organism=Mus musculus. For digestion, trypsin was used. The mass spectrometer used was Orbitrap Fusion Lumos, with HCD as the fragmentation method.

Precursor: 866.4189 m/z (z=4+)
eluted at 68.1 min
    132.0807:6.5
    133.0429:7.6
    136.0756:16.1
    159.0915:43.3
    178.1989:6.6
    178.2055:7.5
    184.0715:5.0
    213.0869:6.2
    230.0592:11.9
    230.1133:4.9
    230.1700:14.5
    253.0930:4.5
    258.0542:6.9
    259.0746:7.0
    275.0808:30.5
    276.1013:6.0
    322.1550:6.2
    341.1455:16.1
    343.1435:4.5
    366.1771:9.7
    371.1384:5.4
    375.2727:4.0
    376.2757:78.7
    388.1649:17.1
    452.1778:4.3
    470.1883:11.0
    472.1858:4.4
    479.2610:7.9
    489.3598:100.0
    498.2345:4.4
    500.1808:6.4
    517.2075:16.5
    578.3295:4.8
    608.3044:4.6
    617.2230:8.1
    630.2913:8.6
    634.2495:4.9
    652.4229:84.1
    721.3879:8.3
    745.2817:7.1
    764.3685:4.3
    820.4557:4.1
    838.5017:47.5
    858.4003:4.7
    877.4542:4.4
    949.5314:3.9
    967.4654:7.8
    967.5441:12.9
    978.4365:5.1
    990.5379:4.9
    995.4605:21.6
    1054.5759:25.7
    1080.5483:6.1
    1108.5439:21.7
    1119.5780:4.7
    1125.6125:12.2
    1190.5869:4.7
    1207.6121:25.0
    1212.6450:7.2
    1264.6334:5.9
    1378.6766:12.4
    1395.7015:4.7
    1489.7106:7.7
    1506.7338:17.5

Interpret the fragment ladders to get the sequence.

Precursor neutral mass is 3461.646 Da (m/z 866.4189, charge state 4+).

Take water plus a proton (19.018) as the start and read the y series from the C-terminus:
y1 376.2757: +357.2579 = K(+229.16)
y2 489.3598: +113.0841 = L/I
y3 652.4229: +163.0631 = Y
y4 838.5017: +186.0788 = W
y5 967.5441: +129.0424 = E
y6 1054.5759: +87.0318 = S
y7 1125.6125: +71.0366 = A
y8 1212.6450: +87.0325 = S
From the last y ion to the whole peptide (MH+): 2250.01 = a stretch that the mass alone does not identify

Reading the b ions from the N-terminus, with a proton (1.007) as the start:
b2 275.0808: +274.0735 = a gap (could be C(+57.02) + N, in either order)
b3 388.1649: +113.0841 = L/I
b4 517.2075: +129.0426 = E
b5 630.2913: +113.0838 = L/I
b7 858.4003: +228.1090 = a gap (could be D + L/I, or E + V, or M + P, in either order)
b8 995.4605: +137.0602 = H
b9 1108.5439: +113.0834 = L/I
b10 1207.6121: +99.0682 = V
b11 1264.6334: +57.0213 = G
b12 1378.6766: +114.0432 = N
b13 1506.7338: +128.0572 = Q

Across the two ladders, b 1506.7338 to the complement of y 1212.6450: 744.28 = a stretch that the mass alone does not identify

Partial sequence: [gap 274.0735]LEL[gap 228.1090]HLVGNQ[gap 744.28]SASEWYLK(tmt). Leu and Ile weigh the same, so both are written L.

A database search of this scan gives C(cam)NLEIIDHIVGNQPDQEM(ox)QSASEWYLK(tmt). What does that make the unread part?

The gap of 274.0735 is C(cam)N, calculated 274.074.
The gap of 228.1090 is ID, calculated 228.111.
The gap of 744.28 is PDQEM(ox)Q, calculated 744.275.
Total: 3461.643 Da calculated, 3461.646 Da from the precursor.

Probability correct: 95%
Annotated peaks:
489.3598  y2
652.4229  y3
376.2757  y1
838.5017  y4
159.0915  immonium W
275.0808  b2
1054.5759  y6
1207.6121  b10
1108.5439  b9
995.4605  b8
1506.7338  b13
388.1649  b3
517.2075  b4
341.1455  internal QPD
136.0756  immonium Y
230.1700  tag ion
967.5441  y5
1378.6766  b12
1125.6125  y7
470.1883  internal PDQE
366.1771  internal IDH
630.2913  b5
617.2230  internal PDQEM(ox)
479.2610  internal IIDH
967.4654  a8
1489.7106  b13-NH3
133.0429  a1
1212.6450  y8
745.2817  internal PDQEM(ox)Q
258.0542  b2-NH3
500.1808  b4-NH3
213.0869  internal PD
1080.5483  a9
276.1013  internal M(ox)Q
1264.6334  b11
371.1384  b3-NH3
978.4365  b8-NH3
858.4003  b7
1190.5869  b10-NH3
253.0930  internal DH
498.2345  b8^2+
949.5314  y5-H2O